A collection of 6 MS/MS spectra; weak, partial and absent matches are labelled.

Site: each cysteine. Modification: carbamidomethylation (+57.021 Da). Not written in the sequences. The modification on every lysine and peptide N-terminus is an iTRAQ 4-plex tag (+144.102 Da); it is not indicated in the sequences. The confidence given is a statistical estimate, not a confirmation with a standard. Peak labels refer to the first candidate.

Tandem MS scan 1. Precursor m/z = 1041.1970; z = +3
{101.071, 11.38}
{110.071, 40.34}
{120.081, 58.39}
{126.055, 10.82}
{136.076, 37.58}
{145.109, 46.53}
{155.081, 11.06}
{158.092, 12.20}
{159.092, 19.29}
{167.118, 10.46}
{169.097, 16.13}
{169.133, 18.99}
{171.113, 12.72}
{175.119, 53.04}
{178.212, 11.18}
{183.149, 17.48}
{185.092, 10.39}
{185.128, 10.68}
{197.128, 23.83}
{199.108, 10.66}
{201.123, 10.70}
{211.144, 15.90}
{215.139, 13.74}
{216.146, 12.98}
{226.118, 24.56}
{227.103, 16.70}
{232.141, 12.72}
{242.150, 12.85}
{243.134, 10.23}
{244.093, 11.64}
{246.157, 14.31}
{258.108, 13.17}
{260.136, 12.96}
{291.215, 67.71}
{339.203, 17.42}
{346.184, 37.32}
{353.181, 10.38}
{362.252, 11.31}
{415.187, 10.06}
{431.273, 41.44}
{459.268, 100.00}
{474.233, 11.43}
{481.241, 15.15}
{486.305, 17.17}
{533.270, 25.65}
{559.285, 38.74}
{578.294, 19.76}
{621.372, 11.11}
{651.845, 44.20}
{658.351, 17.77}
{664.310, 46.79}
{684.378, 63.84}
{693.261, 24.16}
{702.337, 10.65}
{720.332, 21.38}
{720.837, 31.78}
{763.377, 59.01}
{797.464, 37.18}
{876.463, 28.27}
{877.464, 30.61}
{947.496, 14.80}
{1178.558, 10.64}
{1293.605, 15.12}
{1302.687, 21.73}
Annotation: none
Sequence: no peptide assigned
Observed mass: 3120.569 Da

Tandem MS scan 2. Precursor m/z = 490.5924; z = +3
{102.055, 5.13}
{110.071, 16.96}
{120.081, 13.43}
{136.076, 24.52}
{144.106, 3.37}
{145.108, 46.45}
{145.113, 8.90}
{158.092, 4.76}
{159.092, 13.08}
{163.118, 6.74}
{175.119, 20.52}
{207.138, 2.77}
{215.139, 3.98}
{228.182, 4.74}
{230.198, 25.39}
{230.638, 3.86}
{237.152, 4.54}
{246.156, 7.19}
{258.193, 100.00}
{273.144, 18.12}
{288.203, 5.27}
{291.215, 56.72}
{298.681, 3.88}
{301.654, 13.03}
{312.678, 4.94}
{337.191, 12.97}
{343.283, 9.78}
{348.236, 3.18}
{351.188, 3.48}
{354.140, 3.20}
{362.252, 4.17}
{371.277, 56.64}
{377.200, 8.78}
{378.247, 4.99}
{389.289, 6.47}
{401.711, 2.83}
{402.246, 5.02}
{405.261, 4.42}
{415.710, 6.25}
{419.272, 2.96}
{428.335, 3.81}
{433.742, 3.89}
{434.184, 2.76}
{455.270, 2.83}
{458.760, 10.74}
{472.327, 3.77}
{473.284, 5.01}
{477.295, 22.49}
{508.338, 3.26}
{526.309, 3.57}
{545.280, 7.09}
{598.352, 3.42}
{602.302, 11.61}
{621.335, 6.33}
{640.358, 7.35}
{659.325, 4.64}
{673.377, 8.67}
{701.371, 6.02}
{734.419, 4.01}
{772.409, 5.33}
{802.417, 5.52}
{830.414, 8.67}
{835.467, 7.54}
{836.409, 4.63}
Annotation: y1+ +K = 291.22, y2+ +N = 405.26, b1+ +L = 258.19, b4+ +PCS = 602.30, b5+ +V = 701.37, a1+ = 230.20, a5+ = 673.38, imm Y = 136.08, whole tag = 145.11
Sequence: LPCSVYSNNK
Probability correct: 50%
Alternative assignments: n/a
Observed mass: 1468.755 Da

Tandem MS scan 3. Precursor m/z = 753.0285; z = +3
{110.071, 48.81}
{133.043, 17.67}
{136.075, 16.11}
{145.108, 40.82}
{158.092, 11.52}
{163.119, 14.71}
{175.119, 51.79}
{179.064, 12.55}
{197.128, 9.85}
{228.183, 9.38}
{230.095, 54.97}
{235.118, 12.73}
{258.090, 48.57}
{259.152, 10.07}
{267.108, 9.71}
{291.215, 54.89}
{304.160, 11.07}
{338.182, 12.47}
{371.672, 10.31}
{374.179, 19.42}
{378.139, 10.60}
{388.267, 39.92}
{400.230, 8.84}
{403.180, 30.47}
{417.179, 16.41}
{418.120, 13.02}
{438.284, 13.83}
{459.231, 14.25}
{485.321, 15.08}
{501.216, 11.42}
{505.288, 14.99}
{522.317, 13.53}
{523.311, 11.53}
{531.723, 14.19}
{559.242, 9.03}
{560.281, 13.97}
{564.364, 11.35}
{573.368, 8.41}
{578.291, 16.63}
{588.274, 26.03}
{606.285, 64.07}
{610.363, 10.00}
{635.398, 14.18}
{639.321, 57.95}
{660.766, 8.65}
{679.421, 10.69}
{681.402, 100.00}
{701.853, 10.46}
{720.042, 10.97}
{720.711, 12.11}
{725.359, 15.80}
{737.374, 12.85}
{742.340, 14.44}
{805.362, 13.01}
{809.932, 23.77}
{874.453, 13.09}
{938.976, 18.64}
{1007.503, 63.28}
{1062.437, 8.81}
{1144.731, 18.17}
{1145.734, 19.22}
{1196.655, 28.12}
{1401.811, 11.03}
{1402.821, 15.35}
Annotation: none
Sequence: unknown
Observed mass: 2256.064 Da

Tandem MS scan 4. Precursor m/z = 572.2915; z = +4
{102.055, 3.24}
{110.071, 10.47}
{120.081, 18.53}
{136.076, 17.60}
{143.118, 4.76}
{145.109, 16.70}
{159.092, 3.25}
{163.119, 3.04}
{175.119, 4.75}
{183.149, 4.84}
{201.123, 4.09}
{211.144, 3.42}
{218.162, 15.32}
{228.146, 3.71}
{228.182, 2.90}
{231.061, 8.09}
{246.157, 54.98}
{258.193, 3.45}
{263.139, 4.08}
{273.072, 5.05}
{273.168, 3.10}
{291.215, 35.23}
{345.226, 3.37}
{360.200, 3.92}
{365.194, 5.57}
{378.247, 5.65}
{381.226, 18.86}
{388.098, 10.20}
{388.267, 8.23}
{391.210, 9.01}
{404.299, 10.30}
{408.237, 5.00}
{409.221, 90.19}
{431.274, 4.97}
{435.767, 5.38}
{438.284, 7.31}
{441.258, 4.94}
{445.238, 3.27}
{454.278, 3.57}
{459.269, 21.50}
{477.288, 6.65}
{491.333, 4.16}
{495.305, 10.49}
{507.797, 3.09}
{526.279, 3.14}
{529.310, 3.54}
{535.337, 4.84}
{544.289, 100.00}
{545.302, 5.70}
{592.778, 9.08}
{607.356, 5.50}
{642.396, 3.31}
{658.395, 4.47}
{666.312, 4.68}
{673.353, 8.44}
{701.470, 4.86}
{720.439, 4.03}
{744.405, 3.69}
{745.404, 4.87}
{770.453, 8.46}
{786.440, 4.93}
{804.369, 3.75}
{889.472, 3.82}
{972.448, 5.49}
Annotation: y1+ +K = 291.22, y2+ +F = 438.28, y3+ +G = 495.31, b1+ +I = 258.19, b9++ = 592.78, b10++ +F = 666.31, b12++ +FE = 804.37, imm E = 102.06, imm H = 110.07, imm F = 120.08, whole tag = 145.11
Sequence: INCLEGSHEFFEAIGFK
Probability correct: 75%
Alternative assignments: n/a
Observed mass: 2285.137 Da

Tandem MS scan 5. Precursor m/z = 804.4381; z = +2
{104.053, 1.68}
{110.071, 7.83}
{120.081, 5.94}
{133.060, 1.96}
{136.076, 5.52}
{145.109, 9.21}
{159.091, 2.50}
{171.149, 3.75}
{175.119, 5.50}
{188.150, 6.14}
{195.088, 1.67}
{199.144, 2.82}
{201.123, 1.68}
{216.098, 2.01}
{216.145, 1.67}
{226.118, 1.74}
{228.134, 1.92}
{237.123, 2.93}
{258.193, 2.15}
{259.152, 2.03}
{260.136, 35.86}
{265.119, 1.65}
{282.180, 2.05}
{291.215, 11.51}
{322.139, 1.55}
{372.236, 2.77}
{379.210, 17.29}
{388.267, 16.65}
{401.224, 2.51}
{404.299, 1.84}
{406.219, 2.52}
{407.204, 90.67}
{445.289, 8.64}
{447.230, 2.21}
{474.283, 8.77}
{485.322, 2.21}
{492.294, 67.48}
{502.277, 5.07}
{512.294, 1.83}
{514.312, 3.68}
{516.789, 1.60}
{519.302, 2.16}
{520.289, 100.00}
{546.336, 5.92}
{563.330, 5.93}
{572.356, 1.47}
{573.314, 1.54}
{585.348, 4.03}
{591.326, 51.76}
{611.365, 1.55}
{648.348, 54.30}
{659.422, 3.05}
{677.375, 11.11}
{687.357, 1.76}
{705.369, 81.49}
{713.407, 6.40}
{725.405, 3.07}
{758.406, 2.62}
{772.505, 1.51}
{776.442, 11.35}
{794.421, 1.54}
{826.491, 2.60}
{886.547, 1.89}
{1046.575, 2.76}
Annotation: none
Sequence: no peptide assigned
Observed mass: 1606.862 Da

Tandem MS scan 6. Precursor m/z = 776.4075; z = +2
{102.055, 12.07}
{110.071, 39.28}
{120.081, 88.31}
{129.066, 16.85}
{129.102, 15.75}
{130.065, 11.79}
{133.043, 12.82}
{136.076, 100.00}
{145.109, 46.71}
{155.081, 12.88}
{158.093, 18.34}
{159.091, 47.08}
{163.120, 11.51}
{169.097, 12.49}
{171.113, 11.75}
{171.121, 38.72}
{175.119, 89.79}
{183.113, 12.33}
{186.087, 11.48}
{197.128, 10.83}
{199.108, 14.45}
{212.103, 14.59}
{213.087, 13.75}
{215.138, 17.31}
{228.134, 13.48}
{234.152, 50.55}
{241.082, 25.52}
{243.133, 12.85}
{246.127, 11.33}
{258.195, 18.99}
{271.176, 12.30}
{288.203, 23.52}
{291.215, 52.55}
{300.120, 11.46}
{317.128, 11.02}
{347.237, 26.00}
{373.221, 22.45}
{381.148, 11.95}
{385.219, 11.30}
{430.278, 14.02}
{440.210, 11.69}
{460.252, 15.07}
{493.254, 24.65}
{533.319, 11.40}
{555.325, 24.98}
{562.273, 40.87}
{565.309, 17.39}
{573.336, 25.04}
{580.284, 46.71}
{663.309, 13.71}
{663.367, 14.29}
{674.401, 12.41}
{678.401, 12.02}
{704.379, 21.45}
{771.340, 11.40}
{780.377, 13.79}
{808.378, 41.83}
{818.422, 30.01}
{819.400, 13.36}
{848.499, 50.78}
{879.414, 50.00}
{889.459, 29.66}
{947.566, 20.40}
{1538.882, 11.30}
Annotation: none
Sequence: no confident match
Observed mass: 1550.800 Da

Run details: The biological source of the sample is Mus musculus. Sample details: material: sperm; itraq mix: Cmtm4 knockout and wild type. Proteolysis: trypsin. Spectra were acquired on Q Exactive.